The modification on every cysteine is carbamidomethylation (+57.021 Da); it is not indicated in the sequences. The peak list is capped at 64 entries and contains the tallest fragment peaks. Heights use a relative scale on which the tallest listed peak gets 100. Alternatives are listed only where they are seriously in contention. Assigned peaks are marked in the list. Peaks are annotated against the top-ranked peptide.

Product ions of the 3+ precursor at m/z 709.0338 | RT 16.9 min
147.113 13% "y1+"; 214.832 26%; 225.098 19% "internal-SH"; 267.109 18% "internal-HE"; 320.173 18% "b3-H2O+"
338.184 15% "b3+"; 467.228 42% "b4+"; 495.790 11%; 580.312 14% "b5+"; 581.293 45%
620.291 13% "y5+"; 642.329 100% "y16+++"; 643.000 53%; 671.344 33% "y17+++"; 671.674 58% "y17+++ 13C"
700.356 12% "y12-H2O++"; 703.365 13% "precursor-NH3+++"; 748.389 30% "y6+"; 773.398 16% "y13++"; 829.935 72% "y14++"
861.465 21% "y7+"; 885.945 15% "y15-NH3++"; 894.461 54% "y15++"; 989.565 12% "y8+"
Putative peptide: ISHELQAQNDKIKENTEK
Chance of being right: 90%
Also possible: none close
Modifications: none
Chemical formula: C89H149N27O33
Bonds covered: 10 of 17
Source protein: AAA+ ATPase domain-containing protein (100115023, A0A7M7GEU2)
Measured neutral mass: 2124.080 Da

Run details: Organism of origin: Nasonia vitripennis. The enzyme used for digestion was trypsin. Measured on Q Exactive HF.